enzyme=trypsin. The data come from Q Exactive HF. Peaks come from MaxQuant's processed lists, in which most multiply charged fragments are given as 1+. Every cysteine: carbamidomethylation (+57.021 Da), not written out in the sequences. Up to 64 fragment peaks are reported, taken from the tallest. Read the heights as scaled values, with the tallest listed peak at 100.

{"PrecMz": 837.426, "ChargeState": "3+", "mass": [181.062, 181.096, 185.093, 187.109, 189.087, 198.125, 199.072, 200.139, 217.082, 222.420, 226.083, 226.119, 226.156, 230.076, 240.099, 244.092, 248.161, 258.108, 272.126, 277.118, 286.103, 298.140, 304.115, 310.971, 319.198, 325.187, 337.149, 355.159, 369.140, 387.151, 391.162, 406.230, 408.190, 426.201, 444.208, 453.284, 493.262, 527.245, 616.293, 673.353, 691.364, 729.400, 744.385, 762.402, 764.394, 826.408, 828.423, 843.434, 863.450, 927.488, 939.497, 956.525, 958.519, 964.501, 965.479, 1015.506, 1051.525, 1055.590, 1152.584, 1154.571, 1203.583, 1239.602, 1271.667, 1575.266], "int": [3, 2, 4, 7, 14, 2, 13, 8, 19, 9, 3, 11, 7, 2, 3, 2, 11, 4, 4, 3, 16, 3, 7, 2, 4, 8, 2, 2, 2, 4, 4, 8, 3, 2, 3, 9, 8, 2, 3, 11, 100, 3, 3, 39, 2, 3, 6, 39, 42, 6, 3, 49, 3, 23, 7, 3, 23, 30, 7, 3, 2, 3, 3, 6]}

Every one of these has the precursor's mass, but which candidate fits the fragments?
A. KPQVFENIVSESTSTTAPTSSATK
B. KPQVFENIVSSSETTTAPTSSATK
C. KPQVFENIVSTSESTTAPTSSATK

KPQVFENIVSESTSTTAPTSSATK, candidate A.

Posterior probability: 99%
Matched peaks:
691.364	y7
956.525	b8
863.450	y9
762.402	y8
843.434	b7
1055.590	b9
964.501	y10
1051.525	y11
217.082	int(SE)
286.103	int(SES-H2O)
189.087	int(ST)
199.072	int(SE-H2O)
248.161	y2
673.353	y7-H2O
226.119	int(PQ)
453.284	b4
406.230	y4
325.187	int(PQV)
493.262	y5
226.156	b2
304.115	int(SES)
1152.584	y12
187.109	int(VS)
391.162	int(FEN)
319.198	y3
1271.667	b11
1239.602	y13
744.385	y8-H2O
277.118	int(FE)
729.400	b6
939.497	b8-NH3
444.208	int(PTSSA)
826.408	b7-NH3
226.083	int(EN-H2O)
198.125	int(PQ-CO)
244.092	int(EN)